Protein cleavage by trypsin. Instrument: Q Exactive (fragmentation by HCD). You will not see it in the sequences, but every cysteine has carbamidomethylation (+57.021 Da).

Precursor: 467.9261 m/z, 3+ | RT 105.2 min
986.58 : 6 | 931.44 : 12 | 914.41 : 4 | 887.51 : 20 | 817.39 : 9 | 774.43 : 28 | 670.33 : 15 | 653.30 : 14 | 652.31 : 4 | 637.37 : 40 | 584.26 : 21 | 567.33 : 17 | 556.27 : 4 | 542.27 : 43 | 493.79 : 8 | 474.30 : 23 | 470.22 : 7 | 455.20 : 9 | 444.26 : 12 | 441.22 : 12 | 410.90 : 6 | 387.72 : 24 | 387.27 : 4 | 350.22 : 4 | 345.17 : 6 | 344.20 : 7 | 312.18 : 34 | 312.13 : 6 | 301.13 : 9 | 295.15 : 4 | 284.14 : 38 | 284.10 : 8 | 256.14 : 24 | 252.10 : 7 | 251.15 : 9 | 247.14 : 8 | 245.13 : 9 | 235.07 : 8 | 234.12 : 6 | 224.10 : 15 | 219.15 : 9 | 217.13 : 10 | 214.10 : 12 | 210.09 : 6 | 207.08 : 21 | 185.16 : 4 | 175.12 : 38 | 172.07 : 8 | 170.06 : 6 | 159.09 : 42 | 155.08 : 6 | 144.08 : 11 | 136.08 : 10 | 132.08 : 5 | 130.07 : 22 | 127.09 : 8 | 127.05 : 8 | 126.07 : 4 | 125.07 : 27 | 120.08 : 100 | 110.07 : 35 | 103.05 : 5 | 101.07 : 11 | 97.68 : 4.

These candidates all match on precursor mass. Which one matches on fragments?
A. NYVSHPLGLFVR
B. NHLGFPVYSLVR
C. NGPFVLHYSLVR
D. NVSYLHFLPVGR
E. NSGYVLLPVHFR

Option C.

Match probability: 0.99
Fragment ions: 110.07 Imm-H; 120.08 Imm-F; 127.09 int. GP-CO; 136.08 Imm-Y; 144.08 a2; 155.08 int. GP; 172.07 b2; 175.12 y1; 217.13 int. PF-CO; 219.15 int. FV-CO; 245.13 int. PF; 247.14 int. FV; 251.15 int. LH; 252.10 b3-NH3; 301.13 int. HY; 344.20 int. PFV; 350.22 int. VLH; 387.27 y3; 387.72 y6(2+); 410.90 y10(3+); 444.26 y7(2+); 474.30 y4; 493.79 y8(2+); 567.33 y9(2+); 637.37 y5; 774.43 y6; 887.51 y7; 986.58 y8